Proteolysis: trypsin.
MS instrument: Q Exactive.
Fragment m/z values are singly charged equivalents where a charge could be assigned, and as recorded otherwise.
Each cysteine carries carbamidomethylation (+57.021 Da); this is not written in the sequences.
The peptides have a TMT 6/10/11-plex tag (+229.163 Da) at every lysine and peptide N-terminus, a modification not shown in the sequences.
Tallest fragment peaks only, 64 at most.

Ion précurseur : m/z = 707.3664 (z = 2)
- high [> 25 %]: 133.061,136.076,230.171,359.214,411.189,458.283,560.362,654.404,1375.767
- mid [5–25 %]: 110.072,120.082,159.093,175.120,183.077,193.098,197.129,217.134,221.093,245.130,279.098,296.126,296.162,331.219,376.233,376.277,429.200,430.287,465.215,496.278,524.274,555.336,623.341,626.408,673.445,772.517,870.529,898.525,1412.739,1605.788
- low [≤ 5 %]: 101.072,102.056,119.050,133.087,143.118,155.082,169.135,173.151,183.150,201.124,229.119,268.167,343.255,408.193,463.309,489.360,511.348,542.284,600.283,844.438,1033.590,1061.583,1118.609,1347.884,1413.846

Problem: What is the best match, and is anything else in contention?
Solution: EVPVPFYGYN, probability 0.99

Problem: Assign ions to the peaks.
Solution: 102.056 E immonium; 120.082 F immonium; 133.061 y1; 136.076 Y immonium; 169.135 internal VP-CO; 193.098 internal YG-CO; 197.129 internal VP; 217.134 internal PF-CO; 221.093 internal YG; 230.171 intact tag; 245.130 internal PF; 279.098 y2-NH3; 296.126 y2; 331.219 a1; 359.214 b1; 408.193 internal PFY; 430.287 a2; 458.283 b2; 465.215 internal PFYG; 555.336 b3; 626.408 a4; 654.404 b4; 870.529 a6; 898.525 b6; 1033.590 a7; 1061.583 b7; 1118.609 b8

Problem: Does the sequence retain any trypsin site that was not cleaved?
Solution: There are none.

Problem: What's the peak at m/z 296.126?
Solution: m/z 296.126 is assigned as y2, that is, the last 2 residues (YN), charge 1+.

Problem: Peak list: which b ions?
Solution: b1, b2, b3, b4, b6, b7 and b8.